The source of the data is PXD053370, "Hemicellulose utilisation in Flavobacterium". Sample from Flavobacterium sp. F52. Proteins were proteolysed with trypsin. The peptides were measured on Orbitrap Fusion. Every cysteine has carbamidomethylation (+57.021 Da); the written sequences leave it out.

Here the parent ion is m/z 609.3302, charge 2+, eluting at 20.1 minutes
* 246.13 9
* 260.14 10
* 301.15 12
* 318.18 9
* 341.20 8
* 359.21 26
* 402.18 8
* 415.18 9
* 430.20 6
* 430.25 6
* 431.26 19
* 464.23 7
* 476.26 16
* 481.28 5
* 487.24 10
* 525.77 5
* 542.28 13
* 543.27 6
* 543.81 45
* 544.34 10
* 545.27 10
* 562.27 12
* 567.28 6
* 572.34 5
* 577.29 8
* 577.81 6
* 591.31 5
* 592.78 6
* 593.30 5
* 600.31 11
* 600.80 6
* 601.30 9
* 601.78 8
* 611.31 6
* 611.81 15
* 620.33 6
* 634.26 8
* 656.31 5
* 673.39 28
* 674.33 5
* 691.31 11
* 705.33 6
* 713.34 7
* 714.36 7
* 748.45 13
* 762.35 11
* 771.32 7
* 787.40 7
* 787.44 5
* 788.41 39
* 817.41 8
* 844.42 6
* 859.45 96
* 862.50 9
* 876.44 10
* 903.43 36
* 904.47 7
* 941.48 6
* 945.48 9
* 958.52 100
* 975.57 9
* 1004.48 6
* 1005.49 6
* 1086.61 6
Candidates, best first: {"MKVADEIGQVK": "99%"}
Modifications: none | Precursor mass error: -2.2 ppm | Intensity explained: 52% | Cleavages seen: 8 of 10 | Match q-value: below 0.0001 | Observed mass: 1216.646 Da | Order taken from the database: Q9-K11
Interpreted peaks: 431.26 y4; 544.34 y5; 673.39 y6; 788.41 y7; 859.45 y8; 958.52 y9; 1086.61 y10; 543.81 y10^2+; 260.14 b2; 359.21 b3; 430.25 b4; 545.27 b5; 787.40 b7; 844.42 b8; 941.48 y9-NH3; 341.20 b3-H2O; 656.31 b6-H2O; 415.18 internal-VADE